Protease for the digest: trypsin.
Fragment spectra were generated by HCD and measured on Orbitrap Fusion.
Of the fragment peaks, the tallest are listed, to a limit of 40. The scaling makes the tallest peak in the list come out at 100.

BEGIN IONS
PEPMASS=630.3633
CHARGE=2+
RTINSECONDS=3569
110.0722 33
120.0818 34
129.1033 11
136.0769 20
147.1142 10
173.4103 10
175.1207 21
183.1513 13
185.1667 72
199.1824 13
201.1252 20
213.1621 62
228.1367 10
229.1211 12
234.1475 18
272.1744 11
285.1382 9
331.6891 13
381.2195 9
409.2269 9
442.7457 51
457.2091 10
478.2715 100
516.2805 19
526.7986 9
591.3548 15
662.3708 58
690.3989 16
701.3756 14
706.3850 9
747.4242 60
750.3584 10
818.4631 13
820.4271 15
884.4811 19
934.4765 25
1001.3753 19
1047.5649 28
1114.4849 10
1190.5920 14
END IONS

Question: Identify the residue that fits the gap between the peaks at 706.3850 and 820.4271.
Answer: The match is asparagine (N): gap 114.0421, residue mass 114.0429.

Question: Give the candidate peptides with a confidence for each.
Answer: VLLNNDIPFSK, firm, 99%

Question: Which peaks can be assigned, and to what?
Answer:
120.08,imm F
129.10,y1-18
147.11,y1
185.17,a2
201.13,DI-28 internal
213.16,b2
228.14,LN internal
229.12,DI internal
234.15,y2
381.22,y3
457.21,LNND internal
478.27,y4
591.35,y5
706.39,y6
820.43,y7
934.48,y8
1047.56,y9

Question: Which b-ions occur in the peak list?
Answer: b2.

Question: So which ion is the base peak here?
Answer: Ion: y4. m/z: 478.2715. Corresponds to the last 4 residues (PFSK), charge 1+.

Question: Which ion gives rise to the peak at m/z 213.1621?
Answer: m/z 213.1621 represents b2, namely the first 2 residues (VL), charge 1+.

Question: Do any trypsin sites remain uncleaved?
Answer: Zero.